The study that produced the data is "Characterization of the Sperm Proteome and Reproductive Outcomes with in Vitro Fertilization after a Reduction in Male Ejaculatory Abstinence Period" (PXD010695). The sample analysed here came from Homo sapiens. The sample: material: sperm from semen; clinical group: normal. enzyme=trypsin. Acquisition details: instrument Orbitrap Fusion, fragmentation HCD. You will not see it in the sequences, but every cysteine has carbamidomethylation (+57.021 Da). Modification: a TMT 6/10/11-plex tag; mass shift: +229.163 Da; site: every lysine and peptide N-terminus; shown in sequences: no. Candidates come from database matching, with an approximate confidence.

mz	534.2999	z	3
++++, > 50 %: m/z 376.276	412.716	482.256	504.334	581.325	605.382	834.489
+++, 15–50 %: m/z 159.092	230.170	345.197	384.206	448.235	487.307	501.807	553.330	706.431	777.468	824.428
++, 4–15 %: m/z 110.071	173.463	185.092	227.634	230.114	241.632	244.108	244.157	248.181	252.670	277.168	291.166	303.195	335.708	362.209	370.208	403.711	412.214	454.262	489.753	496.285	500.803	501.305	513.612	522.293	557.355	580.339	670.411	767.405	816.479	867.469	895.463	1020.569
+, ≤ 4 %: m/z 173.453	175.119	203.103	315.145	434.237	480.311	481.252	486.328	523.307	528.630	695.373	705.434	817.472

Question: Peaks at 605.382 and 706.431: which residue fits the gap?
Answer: Taking the difference yields 101.049, in agreement with threonine (T), residue mass 101.048.

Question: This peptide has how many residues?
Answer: It contains 10 residues.

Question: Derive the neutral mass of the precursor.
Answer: With 1.00728 as the proton mass, (m/z − 1.00728) × 3 = 1599.878 Da.

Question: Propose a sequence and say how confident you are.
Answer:
1. DHVWGATTQK, probability 0.99

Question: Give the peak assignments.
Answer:
* 110.07 = Imm-H
* 159.09 = Imm-W
* 185.09 = internal TT-H2O
* 203.10 = internal TT
* 230.11 = internal TQ
* 230.17 = intact tag
* 241.63 = b2^2
* 244.11 = internal WG
* 244.16 = y2-NH3^2
* 252.67 = y2^2
* 291.17 = b3^2
* 303.20 = y3^2
* 315.15 = internal WGA
* 345.20 = b1
* 376.28 = y1
* 384.21 = b4^2
* 403.71 = b5-H2O^2
* 412.72 = b5^2
* 448.24 = b6^2
* 454.26 = a2
* 482.26 = b2
* 486.33 = y2-H2O
* 487.31 = y2-NH3
* 489.75 = b7-H2O^2
* 504.33 = y2
* 528.63 = p-NH3^3
* 553.33 = a3
* 581.33 = b3
* 605.38 = y3
* 706.43 = y4
* 767.41 = b4
* 777.47 = y5
* 816.48 = y6-H2O
* 824.43 = b5
* 834.49 = y6
* 867.47 = a6
* 895.46 = b6
* 1020.57 = y7

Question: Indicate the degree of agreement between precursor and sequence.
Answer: With a calculated m/z of 534.2998, the error comes to +0.2 ppm.

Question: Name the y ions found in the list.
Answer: y1, y2, y3, y4, y5, y6 and y7.

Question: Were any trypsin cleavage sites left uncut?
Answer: No site was missed.